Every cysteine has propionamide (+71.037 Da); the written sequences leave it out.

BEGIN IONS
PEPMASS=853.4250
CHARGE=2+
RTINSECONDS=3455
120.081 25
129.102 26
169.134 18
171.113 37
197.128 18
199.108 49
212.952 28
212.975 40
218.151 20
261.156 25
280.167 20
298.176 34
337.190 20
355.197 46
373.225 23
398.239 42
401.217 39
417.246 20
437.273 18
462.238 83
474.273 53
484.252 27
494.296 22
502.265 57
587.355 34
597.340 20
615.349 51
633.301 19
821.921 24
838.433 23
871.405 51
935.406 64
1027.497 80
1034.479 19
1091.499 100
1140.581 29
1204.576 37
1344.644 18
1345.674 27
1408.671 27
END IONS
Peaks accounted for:
1091.499 → y11
462.238 → y4
1027.497 → y11-CH4SO
935.406 → y9
502.265 → b5
474.273 → a5
615.349 → b6
871.405 → y9-CH4SO
199.108 → b2
355.197 → b4
398.239 → y4-CH4SO
401.217 → internal PVGF
171.113 → a2
1204.576 → y12
587.355 → a6
298.176 → b3
1140.581 → y12-CH4SO
484.252 → b5-H2O
1408.671 → y14
129.102 → y1-H2O
120.081 → imm F
417.246 → internal VGFI
218.151 → y2
337.190 → b4-H2O
597.340 → b6-H2O
280.167 → b3-H2O
1034.479 → y10
633.301 → y6
197.128 → internal PV
169.134 → internal PV-CO
Peptide: TPVGFIGVGNMGNPM[Oxidation]AK, very high, 99%
Modified residues: oxidation on M15 | Elemental formula: C74H120N20O22S2 | Calculated monoisotopic mass: 1704.8327 Da | Precursor mass error: +1.6 ppm | Intensity explained: 82% | Bond coverage: 10 of 16 | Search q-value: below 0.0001 | Precursor neutral mass: 1704.835 Da

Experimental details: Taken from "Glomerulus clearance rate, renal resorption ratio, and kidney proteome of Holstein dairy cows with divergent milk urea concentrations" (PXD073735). Taxon: Bos taurus. The sample: strain: German Holstein; material: kidney cortex and medulla; medium: total mixed ration, 15% crude protein. The proteins underwent trypsin digestion. For these measurements the instrument was Q Exactive HF.